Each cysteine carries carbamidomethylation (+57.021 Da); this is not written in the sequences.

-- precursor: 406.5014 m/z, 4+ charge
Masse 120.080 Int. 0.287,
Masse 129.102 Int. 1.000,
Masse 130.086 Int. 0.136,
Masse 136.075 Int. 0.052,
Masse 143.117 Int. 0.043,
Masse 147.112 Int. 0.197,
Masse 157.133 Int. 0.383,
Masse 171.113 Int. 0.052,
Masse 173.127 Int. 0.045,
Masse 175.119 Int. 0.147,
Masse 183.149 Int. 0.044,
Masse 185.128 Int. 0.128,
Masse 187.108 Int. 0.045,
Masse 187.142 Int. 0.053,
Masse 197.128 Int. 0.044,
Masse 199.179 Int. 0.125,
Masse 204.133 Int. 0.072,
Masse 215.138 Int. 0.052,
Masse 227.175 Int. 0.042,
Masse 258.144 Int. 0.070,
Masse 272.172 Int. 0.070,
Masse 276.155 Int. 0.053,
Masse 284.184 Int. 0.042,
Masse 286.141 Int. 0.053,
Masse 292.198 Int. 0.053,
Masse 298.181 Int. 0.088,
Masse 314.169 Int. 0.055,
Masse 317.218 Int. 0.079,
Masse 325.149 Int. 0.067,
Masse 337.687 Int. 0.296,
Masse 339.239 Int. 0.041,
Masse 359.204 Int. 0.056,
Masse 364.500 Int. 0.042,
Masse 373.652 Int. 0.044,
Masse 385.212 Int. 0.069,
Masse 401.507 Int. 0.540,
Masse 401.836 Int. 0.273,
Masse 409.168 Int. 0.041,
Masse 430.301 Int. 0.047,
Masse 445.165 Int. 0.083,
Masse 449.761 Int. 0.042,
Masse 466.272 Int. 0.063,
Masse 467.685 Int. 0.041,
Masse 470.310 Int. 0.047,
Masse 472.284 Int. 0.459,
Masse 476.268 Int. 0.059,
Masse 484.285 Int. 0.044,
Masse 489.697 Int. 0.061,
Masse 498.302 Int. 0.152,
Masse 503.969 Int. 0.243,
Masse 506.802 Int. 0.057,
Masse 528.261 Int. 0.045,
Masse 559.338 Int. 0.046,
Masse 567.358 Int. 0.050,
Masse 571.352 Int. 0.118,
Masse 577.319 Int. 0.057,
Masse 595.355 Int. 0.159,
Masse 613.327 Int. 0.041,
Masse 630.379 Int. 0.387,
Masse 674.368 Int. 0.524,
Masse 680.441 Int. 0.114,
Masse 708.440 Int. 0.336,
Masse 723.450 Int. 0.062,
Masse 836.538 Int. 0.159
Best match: ILDRIPLKPTSIEK (prob. 99%)
Chemical formula: C74H131N19O21
Calculated mass: 1621.9767 Da
Error: -0.1 ppm
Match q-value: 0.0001
Protein match: Mannose-1-phosphate guanylyltransferase catalytic subunit beta (tag-335, A3QMC8)
Protein positions: 181-194
Precursor neutral mass: 1621.976 Da
Residues the ladder does not order: D3-R4, L7-K8, S11-I12
Marked peaks:
147.112,y1
276.155,y2
476.268,y4
577.319,y5
674.368,y6
337.687,y6++
506.802,y9++
466.272,y12+++
503.969,y13+++
227.175,b2
498.302,b4
708.440,b6
129.102,y1-H2O
130.086,y1-NH3
258.144,y2-H2O
449.761,y8-NH3++
199.179,a2
470.310,a4
680.441,a6
286.141,internal-PTS
339.239,internal-PLK
528.261,internal-PTSIE

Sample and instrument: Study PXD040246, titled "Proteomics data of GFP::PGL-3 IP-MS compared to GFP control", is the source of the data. The biological source of the sample is Caenorhabditis elegans. Sample conditions: material: embryos; treatment: heat stress (26 °C); extract: GFP-Trap immunoprecipitation. The proteins were cleaved with trypsin. MS instrument: Orbitrap Exploris 480 | fragmentation: HCD.